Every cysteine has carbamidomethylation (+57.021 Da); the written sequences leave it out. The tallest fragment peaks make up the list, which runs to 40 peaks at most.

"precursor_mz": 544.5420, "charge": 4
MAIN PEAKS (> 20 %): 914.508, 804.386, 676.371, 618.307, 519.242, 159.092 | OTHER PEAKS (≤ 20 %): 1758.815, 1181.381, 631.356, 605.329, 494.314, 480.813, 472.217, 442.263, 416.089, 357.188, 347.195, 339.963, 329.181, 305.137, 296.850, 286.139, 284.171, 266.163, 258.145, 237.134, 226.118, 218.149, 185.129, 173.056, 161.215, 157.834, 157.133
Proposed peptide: KAIEYAIDNDKPSVTFVHK (0.90)
Modifications: none | Formula: C99H155N25O30 | Error: +0.8 ppm | Matched intensity: 22% | Backbone bonds with an ion: 6 of 18 | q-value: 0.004 | Taxon: Helicobacter pylori | Precursor neutral mass: 2174.139 Da | Order not fixed by the main ion series: K1-E4, I7-K11, P12-V14, T15-V17, H18-K19
Interpreted peaks:
  284.171 y(2)
  631.356 y(5)
  914.508 y(8)
  442.263 b(4)
  605.329 b(5)
  676.371 b(6)
  266.163 y(2)-H2O
Looks chimeric with: DGIWVGDEAK, charge 2, m/z 545.26; its peaks: b(2) 173.056, y(2) 218.149, b(3) 286.139, y(3) 347.195, b(4) 472.217, y(5) 519.242, y(6) 618.307, y(7) 804.386

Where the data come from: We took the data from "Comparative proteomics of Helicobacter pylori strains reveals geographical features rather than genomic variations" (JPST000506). Sample conditions: organism: Helicobacter pylori. Digestion was done with trypsin.